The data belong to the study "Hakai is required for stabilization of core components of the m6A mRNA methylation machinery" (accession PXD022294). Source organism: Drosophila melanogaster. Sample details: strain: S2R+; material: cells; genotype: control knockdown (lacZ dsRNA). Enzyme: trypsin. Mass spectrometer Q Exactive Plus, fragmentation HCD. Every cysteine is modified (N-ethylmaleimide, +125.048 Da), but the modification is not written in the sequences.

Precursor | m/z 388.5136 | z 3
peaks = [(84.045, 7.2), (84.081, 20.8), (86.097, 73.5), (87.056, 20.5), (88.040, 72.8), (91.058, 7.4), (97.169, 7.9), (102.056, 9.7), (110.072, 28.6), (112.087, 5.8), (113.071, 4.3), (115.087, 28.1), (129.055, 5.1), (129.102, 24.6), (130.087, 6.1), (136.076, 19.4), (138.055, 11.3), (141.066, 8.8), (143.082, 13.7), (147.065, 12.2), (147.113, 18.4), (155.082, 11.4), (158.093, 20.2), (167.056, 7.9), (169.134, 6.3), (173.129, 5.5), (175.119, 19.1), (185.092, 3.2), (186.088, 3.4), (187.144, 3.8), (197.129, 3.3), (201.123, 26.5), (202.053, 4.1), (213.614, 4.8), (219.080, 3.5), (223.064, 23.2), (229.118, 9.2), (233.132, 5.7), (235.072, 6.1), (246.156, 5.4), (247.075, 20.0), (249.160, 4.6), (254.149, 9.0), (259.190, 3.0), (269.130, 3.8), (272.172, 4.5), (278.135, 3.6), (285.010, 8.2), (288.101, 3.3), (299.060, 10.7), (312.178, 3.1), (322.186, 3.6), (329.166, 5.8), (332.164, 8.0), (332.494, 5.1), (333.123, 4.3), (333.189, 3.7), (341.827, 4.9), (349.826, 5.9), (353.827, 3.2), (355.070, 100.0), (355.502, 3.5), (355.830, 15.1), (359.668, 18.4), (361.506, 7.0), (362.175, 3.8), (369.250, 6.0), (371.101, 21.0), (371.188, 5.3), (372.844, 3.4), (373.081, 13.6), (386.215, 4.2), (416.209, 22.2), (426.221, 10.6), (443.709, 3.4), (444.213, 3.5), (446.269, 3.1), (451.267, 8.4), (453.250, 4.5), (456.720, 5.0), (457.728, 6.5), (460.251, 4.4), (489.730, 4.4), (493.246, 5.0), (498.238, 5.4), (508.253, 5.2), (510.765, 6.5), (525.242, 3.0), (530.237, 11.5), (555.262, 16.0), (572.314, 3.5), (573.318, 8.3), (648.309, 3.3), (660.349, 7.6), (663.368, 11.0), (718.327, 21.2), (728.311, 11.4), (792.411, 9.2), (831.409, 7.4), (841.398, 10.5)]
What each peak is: y1 +R 175.119, y2 +H 312.178, y3 +N 426.221, y3^2+ 213.614, y4 +E 555.262, y4^2+ 278.135, y5 +Y 718.327, y5^2+ 359.668, y6 +L 831.409, y6^2+ 416.209, y7^2+ +M[+15.9949] 489.730, y8^2+ +A 525.242, b2 +NA 186.088, b3 +M[+15.9949] 333.123, y4-18^2+ 269.130, y7-64^2+ 457.728, y8-64^2+ 493.246, a1 87.056, a2 158.093, internal-AM[+15.9949]L 332.164, immonium E-18 84.045, immonium L/I 86.097, immonium E 102.056, immonium H 110.072, immonium R-17 112.087, immonium Y 136.076
Assignment: NAM[+15.9949]LYENHR (99%)
Molecular formula: C48H74N16O16S
Mass error: +0.0 ppm
Explained intensity: 31%
Bonds covered: 8 of 8
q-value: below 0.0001